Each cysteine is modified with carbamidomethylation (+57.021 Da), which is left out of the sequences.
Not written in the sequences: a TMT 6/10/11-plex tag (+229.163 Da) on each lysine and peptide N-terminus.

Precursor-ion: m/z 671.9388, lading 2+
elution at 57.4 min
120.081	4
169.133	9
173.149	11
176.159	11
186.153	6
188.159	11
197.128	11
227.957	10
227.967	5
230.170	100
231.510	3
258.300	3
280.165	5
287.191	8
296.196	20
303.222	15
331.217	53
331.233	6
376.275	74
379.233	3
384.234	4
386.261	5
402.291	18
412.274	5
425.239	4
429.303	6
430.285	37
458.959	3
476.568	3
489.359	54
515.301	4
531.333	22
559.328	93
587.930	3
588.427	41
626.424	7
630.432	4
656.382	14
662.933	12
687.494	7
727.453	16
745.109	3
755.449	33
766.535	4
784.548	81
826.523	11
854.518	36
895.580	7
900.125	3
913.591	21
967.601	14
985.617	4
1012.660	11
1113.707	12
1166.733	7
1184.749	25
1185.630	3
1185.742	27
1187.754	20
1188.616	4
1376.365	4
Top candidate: TVEPVVIK
How sure: confident, 99%
Competing matches: none found
Mods: only the fixed ones
Precursor error: -0.5 ppm
Share of listed intensity explained: 78%
From protein: RE73736p (spoon, Q7KVW1)
Position in protein: 201-208
Species: Drosophila melanogaster
Residues whose order the peaks leave open: none
Peak labels: {"internal-PV-CO": 169.133, "internal-PV": 197.128, "cleaved tag": 230.170, "internal-PVV": 296.196, "a1": 303.222, "b1": 331.217, "y1": 376.275, "a2": 402.291, "b2-H2O": 412.274, "internal-VEPV": 425.239, "b2": 430.285, "y2": 489.359, "a3": 531.333, "b3": 559.328, "y3": 588.427, "b4": 656.382, "precursor-H2O 2+": 662.933, "y4": 687.494, "a5": 727.453, "b5": 755.449, "y5": 784.548, "a6": 826.523, "b6": 854.518, "y6-H2O": 895.580, "y6": 913.591, "b7": 967.601, "y7": 1012.660}

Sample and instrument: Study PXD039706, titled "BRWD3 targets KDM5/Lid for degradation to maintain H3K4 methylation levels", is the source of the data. The sample was prepared from Drosophila melanogaster. The protein sample was treated with trypsin for digestion. Recorded with HCD fragmentation (instrument: Orbitrap Fusion).